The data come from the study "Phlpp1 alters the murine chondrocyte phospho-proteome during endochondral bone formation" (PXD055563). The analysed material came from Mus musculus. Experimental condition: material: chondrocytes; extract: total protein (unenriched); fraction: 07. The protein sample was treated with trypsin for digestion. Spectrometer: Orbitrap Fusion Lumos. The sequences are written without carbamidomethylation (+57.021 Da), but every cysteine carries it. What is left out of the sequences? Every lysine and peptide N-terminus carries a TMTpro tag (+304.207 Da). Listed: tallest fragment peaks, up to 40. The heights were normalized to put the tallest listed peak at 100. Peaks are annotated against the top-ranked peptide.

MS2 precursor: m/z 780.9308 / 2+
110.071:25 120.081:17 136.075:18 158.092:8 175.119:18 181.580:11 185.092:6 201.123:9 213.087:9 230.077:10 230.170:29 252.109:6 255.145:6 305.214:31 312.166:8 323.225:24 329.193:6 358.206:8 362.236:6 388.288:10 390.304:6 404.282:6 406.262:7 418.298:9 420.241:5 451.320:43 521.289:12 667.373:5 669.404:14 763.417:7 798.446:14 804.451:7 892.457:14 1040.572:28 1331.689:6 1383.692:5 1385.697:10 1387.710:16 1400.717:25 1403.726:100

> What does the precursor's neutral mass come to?
The m/z less the proton mass (1.00728), all multiplied by 2, is 1559.847 Da.

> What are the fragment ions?
y1 at 175.119, y3 at 329.193, y6 at 669.404, y7 at 798.446, y9 at 1040.572, b1 at 406.262, b2 at 521.289, b4 at 763.417, b5 at 892.457, y1-NH3 at 158.092, y2-NH3 at 255.145, y3-NH3 at 312.166, tag ion at 305.214

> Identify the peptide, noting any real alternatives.
  TDLEELNLGPR (very high, 99%)

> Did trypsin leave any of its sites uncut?
Count: 0.

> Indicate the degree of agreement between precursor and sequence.
Error in ppm: -0.6 (calculated m/z 780.9313).

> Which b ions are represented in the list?
b1, b2, b4 and b5.